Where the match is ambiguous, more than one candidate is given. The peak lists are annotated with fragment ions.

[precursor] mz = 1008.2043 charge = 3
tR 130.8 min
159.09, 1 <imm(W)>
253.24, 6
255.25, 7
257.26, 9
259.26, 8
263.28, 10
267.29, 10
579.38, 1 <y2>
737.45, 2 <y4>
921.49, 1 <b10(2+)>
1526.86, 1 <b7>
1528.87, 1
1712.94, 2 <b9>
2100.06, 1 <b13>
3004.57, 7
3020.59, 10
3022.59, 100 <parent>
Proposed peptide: (tmtpro)-MK(tmtpro)PWFEVADENSGWSAQK(tmtpro)
Assignment confidence: fairly high
Mods: a TMTpro tag on the N-terminus, a TMTpro tag on K2 and a TMTpro tag on K18
Formula: C119[13C]21H211N27[15N]6O38S
Mass error: +2.3 ppm
Matched intensity: 62%
Bonds covered: 6 of 17
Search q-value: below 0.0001

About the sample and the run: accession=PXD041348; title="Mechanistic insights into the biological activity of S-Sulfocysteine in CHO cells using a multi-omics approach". Organism: Cricetulus griseus. Recorded for this sample: run type: fraction series; strain: CHO-K1 GS; material: cells; extract: tryptic peptides, high pH reversed-phase fraction; fraction: fraction 4. Digestion protease: trypsin. The mass spectrometer used for acquisition was timsTOF Pro.